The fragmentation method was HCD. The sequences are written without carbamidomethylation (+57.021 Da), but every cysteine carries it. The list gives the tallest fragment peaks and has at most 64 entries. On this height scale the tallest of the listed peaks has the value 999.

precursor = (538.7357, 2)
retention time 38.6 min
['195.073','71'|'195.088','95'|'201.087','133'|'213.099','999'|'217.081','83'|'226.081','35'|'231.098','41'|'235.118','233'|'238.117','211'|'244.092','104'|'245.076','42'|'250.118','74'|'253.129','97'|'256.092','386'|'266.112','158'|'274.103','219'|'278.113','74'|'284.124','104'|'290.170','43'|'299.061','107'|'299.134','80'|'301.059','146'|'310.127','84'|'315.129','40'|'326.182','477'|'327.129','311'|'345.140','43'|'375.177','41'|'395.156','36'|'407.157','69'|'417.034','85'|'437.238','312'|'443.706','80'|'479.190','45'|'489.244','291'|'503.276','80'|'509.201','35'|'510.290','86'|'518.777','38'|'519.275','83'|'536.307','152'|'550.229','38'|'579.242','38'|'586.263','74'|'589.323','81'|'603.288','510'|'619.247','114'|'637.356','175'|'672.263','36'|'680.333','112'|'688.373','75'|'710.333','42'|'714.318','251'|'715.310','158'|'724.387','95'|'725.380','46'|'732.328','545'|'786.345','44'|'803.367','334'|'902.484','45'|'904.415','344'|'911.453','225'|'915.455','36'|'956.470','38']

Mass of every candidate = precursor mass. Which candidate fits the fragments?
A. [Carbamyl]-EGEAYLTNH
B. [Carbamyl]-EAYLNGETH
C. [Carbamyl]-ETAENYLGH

Option: C; peptide: [Carbamyl]-ETAENYLGH. Compare the matched b and y ions: 1 for A, 3 for B and 9 for C.

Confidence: 99%
Explained peaks: 213.099 (y2), 326.182 (y3), 489.244 (y4), 603.288 (y5), 732.328 (y6), 803.367 (y7), 904.415 (y8), 274.103 (b2), 345.140 (b3), 195.088 (y2-H2O), 586.263 (y5-NH3), 714.318 (y6-H2O), 715.310 (y6-NH3), 786.345 (y7-NH3), 443.706 (y8-H2O²⁺), 256.092 (b2-H2O), 327.129 (b3-H2O), 201.087 (internal-AE), 226.081 (internal-EN-H2O), 244.092 (internal-EN), 250.118 (internal-NY-CO), 278.113 (internal-NY), 315.129 (internal-AEN), 407.157 (internal-ENY)